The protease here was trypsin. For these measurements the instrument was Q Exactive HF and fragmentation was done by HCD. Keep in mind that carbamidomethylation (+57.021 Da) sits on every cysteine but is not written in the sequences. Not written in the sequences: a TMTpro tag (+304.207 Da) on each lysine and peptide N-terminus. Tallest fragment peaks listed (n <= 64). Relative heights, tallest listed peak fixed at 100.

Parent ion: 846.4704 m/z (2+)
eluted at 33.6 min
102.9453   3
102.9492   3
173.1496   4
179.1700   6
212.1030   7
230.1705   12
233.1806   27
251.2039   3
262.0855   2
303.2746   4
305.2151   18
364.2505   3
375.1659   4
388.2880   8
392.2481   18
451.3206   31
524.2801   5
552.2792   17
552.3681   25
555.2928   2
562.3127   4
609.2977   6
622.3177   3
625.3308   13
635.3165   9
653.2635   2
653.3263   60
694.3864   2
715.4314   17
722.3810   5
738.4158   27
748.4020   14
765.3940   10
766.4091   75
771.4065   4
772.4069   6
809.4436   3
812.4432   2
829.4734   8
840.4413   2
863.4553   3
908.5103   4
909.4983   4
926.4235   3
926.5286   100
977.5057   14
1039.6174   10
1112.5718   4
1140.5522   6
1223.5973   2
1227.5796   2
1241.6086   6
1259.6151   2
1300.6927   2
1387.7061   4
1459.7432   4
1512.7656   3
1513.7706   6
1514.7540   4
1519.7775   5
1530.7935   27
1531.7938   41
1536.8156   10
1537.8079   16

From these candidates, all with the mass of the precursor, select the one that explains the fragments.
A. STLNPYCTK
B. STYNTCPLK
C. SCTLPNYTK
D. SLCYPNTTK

The peptide is SCTLPNYTK (C).

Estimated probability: 0.99
Matched peaks: 212.1030 = int(PN), 262.0855 = int(CT), 305.2151 = cleaved tag, 364.2505 = a1, 375.1659 = int(PNY), 392.2481 = b1, 451.3206 = y1, 524.2801 = a2, 552.2792 = b2, 552.3681 = y2, 625.3308 = a3, 635.3165 = b3-H2O, 653.3263 = b3, 715.4314 = y3, 738.4158 = a4, 748.4020 = b4-H2O, 766.4091 = b4, 812.4432 = y4-NH3, 829.4734 = y4, 863.4553 = b5, 908.5103 = y5-H2O, 909.4983 = y5-NH3, 926.5286 = y5, 977.5057 = b6, 1039.6174 = y6, 1223.5973 = b8-H2O, 1241.6086 = b8, 1300.6927 = y8